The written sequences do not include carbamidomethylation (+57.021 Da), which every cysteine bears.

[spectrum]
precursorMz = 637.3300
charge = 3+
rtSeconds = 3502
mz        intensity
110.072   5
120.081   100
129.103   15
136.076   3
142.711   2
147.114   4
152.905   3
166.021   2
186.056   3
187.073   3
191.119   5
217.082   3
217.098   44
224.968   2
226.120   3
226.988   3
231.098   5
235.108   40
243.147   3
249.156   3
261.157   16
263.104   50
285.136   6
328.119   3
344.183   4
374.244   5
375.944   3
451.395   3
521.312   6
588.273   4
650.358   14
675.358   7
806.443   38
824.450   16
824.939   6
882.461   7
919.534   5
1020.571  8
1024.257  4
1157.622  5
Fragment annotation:
  147.11 y1 +K
  261.16 y2 +N
  374.24 y3 +L
  521.31 y4 +F
  650.36 y5 +E
  806.44 y7 +GV
  919.53 y8 +I
  1020.57 y9 +T
  1157.62 y10 +H
  824.45 y14(2+)
  263.10 b2 +FD
  129.10 y1-18
  243.15 y2-18
  588.27 b5-18
  235.11 a2
  217.08 int DT
  231.10 int TQ(deam)
  285.14 int FH
  344.18 int TQ(deam)L
  110.07 immonium H
  120.08 immonium F
ID: FDTQ(deam)LFHTIGVEFLNK (confident)
Modified residues: deamidation on Q4 | Calculated monoisotopic mass: 1908.9622 Da | Precursor error: +3.1 ppm | Share of listed intensity explained: 76% | Source protein: Ras-related protein Rab-9A (RAB9A, P51151) | Residues: 32-47 | Taxon: Homo sapiens | Measured neutral mass: 1908.968 Da | Residues the ladder does not order: F1-D2, T3-F6, G10-V11

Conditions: Derived from Homo sapiens. Digestion: trypsin. The method of fragmentation was HCD.